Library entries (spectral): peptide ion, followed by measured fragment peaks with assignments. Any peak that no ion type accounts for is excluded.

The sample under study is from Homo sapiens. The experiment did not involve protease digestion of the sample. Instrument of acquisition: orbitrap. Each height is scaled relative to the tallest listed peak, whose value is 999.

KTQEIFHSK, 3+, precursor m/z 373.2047
84.045 115 imm. E-H2O
84.082 999 imm. K-NH3
86.097 948 imm. L/I
102.056 115 imm. E
110.072 185 imm. H
129.103 815 y1-H2O
130.087 101 y1-NH3
147.113 157 y1
234.145 148 y2
259.640 65 y4 2+
341.181 58 b3-NH3
353.193 69 y3-H2O
371.204 182 y3
470.224 130 b4-NH3
487.252 147 b4
500.260 71 y4-H2O
518.273 358 y4
631.357 105 y5
760.399 192 y6
ID confidence: firm

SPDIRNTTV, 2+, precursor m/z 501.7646
70.066 695 imm. P
72.082 357 imm. V
74.061 216 imm. T
86.097 312 imm. L/I
118.087 263 y1
157.097 645 a2
185.092 327 b2
201.124 87 y2-H2O
213.087 147 int. PD
219.134 286 y2
282.109 71 b3-H2O
300.119 249 b3
392.700 123 b7 2+
492.758 137 precursor-H2O 2+
569.309 29 b5
590.326 275 y5
683.346 107 b6
697.364 187 int. PDIRNT
703.410 393 y6
756.397 141 a7
766.380 245 b7-H2O
784.397 209 b7
818.438 868 y7
857.446 101 a8
867.432 413 b8-H2O
885.441 99 b8
897.482 102 y8-H2O
915.491 999 y8
ID confidence: firm